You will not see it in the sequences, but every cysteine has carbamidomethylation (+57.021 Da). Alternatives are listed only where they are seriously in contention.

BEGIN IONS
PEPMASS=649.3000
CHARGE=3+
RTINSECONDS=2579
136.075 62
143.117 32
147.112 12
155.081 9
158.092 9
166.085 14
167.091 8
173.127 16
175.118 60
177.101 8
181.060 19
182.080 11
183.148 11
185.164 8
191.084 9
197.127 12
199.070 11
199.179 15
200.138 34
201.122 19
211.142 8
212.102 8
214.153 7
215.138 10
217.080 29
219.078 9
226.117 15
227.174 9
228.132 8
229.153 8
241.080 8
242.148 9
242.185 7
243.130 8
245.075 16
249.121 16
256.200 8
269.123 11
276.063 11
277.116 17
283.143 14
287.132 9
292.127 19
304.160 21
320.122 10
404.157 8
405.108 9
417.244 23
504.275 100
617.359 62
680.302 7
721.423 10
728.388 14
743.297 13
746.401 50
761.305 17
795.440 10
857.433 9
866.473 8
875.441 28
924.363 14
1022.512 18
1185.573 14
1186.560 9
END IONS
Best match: DECDKLYFEELSLER (confidence 0.99)
Modifications: only the fixed ones | Chemical formula: C84H128N20O31S | Monoisotopic mass: 1944.8775 Da | Share of listed intensity explained: 60% | Measured neutral mass: 1944.878 Da | Order not shown by the fragments: D1-E2, D4-L6
Fragment annotation: 136.075: imm Y, 158.092: y1-NH3, 173.127: internal-LS-CO, 175.118: y1, 201.122: internal-LS, 217.080: a2, 242.185: internal-KL, 245.075: b2, 249.121: internal-FE-CO, 276.063: internal-CD, 277.116: internal-FE, 287.132: y2-NH3, 304.160: y2, 404.157: internal-CDK, 405.108: b3, 417.244: y3, 504.275: y4, 617.359: y5, 728.388: y6-H2O, 743.297: b6-H2O, 746.401: y6, 761.305: b6, 857.433: y7-H2O, 875.441: y7, 1022.512: y8, 1185.573: y9

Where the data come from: The protein sample was treated with trypsin for digestion. Fragmentation type: HCD.